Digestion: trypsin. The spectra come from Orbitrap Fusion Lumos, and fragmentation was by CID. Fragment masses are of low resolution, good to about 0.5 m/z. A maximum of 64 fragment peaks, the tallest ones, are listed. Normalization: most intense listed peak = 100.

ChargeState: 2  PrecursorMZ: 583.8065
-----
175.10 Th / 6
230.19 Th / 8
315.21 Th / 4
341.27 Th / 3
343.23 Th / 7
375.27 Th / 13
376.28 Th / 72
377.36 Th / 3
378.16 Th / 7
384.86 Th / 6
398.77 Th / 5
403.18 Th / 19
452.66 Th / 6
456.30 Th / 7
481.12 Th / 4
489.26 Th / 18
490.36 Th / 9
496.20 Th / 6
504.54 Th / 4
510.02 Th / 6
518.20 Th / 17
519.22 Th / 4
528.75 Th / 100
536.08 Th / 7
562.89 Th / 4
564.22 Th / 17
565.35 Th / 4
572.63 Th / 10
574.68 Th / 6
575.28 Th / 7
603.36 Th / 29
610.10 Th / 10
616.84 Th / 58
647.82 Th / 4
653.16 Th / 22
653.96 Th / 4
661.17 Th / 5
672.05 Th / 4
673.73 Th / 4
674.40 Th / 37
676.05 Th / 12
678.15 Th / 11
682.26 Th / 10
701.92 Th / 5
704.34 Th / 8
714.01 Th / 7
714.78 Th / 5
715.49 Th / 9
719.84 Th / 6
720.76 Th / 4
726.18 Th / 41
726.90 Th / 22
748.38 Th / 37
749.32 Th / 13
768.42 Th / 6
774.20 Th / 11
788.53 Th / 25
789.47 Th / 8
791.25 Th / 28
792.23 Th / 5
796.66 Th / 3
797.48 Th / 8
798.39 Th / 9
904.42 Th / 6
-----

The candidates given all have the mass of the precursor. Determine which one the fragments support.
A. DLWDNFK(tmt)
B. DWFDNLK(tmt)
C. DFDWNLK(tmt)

The answer is C, DFDWNLK(tmt). Count the b and y ions that match: 2 for A, 6 for B and 10 for C.

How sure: 98%
Assignments: 376.28 [y1] | 377.36 [y1 isotope] | 378.16 [b3] | 452.66 [y5++] | 489.26 [y2] | 564.22 [b4] | 565.35 [b4 isotope] | 603.36 [y3] | 661.17 [b5-NH3] | 678.15 [b5] | 774.20 [b6-NH3] | 789.47 [y4] | 791.25 [b6] | 792.23 [b6 isotope] | 904.42 [y5]